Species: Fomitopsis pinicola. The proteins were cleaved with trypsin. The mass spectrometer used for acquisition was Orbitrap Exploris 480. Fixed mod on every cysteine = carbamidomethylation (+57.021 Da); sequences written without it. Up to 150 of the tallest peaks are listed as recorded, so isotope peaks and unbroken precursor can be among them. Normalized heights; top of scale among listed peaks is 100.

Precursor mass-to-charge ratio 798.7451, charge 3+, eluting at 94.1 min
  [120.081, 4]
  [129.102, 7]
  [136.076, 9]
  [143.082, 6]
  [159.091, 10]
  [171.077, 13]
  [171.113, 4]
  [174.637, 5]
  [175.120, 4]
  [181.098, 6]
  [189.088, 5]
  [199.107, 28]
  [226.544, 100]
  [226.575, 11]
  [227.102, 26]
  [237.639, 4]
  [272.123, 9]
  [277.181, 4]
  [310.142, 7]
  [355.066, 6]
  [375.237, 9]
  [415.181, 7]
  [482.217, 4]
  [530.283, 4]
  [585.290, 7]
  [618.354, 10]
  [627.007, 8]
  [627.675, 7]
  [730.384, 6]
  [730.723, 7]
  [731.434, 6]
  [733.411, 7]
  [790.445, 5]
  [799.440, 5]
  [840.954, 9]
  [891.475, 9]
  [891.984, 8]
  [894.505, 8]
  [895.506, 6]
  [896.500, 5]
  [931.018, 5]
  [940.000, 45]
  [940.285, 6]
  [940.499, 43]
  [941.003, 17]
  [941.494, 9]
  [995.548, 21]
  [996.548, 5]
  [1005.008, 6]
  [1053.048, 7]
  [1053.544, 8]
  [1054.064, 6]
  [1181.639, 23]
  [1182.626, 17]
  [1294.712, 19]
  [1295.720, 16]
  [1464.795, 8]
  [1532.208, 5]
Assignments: 136.076 [imm Y], 159.091 [imm W], 171.077 [b2-H2O], 171.113 [int GI], 175.120 [y1], 181.098 [int TP-H2O], 189.088 [b2], 199.107 [int TP], 227.102 [int PE], 272.123 [b3-H2O], 375.237 [y3], 415.181 [int STPE], 585.290 [int PTTDGI], 618.354 [y5], 731.434 [y6], 840.954 [y14 2+], 891.475 [y15 2+], 891.984 [y15 2+ 13C], 894.505 [y7], 895.506 [y7 13C], 940.000 [y16 2+], 940.499 [y16 2+ 13C], 941.003 [y16 2+ 13C2], 995.548 [y8], 996.548 [y8 13C], 1053.048 [y18 2+], 1053.544 [y18 2+ 13C], 1181.639 [y9], 1294.712 [y10], 1295.720 [y10 13C], 1464.795 [y12]
Best hit: TSTPEPTTDGIIWTYLKDVTR (confident)
Modifications: none; Chemical formula: C107H168N26O36; Backbone bonds with an ion: 14 of 20; Neutral mass: 2393.213 Da; Order not shown by the fragments: T1-S2, P4-E5, T8-D9, G10-I11, K17-D18, V19-T20